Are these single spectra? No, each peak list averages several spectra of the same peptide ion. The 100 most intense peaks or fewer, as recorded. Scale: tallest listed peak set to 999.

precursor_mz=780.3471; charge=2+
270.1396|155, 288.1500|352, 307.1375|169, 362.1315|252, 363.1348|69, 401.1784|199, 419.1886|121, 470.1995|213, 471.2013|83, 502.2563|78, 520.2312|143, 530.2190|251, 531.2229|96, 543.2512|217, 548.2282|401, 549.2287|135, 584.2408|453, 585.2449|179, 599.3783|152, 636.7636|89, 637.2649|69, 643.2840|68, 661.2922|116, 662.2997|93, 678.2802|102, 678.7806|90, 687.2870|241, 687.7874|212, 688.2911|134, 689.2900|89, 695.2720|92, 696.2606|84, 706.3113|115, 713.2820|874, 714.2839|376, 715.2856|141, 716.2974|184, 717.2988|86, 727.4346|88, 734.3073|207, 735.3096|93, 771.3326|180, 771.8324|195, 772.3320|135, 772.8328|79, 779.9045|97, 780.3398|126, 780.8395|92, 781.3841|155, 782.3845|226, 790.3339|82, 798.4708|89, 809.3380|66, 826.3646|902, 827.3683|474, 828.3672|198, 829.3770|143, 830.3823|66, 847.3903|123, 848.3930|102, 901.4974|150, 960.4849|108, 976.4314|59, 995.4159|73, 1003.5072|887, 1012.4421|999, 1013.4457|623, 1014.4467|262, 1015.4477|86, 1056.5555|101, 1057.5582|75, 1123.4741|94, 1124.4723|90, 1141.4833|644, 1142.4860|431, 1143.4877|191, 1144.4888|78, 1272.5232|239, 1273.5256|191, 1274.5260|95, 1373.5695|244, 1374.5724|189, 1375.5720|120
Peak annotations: [(270.14, "b3-H2O"), (288.15, "b3"), (307.14, "y2"), (362.13, "TME internal"), (363.13, "TME internal+i"), (401.18, "b4-H2O"), (419.19, "b4"), (470.20, "y3"), (471.20, "y3+i"), (520.23, "a5"), (530.22, "b5-H2O"), (531.22, "b5-H2O+i"), (543.25, "WLEN internal"), (548.23, "b5"), (549.23, "b5+i"), (584.24, "y4"), (585.24, "y4+i"), (636.76, "y9^2"), (637.26, "y9^2+i"), (678.28, "y10-H2O^2"), (678.78, "y10-H2O^2+i"), (687.29, "y10^2"), (687.79, "y10^2+i"), (688.29, "y10^2+2i"), (695.27, "y5-H2O"), (696.26, "y5-NH3"), (706.31, "a6"), (713.28, "y5"), (714.28, "y5+i"), (715.29, "y5+2i"), (716.30, "b6-H2O"), (717.30, "b6-H2O+i"), (734.31, "b6"), (735.31, "b6+i"), (771.33, "precursor-H2O^2"), (771.83, "precursor-H2O^2+i"), (772.33, "precursor-H2O^2+2i"), (772.83, "precursor-H2O^2+3i"), (780.34, "precursor^2"), (780.84, "precursor^2+i"), (809.34, "y6-NH3"), (826.36, "y6"), (827.37, "y6+i"), (828.37, "y6+2i"), (829.38, "y6+3i"), (847.39, "b7"), (848.39, "b7+i"), (976.43, "b8"), (995.42, "y7-NH3"), (1012.44, "y7"), (1013.45, "y7+i"), (1014.45, "y7+2i"), (1015.45, "y7+3i"), (1123.47, "y8-H2O"), (1124.47, "y8-H2O+i"), (1141.48, "y8"), (1142.49, "y8+i"), (1143.49, "y8+2i"), (1144.49, "y8+3i"), (1272.52, "y9"), (1273.53, "y9+i"), (1274.53, "y9+2i"), (1373.57, "y10"), (1374.57, "y10+i"), (1375.57, "y10+2i")]
Suggested sequence: SVTMEWLENYC(+57.02)K
Probability correct: 99%
Mods: carbamidomethylation on C11; Monoisotopic mass: 1558.6796 Da; Bonds covered: 9 of 11

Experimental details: The sample comes from Zea mays. Dissociation method: CID.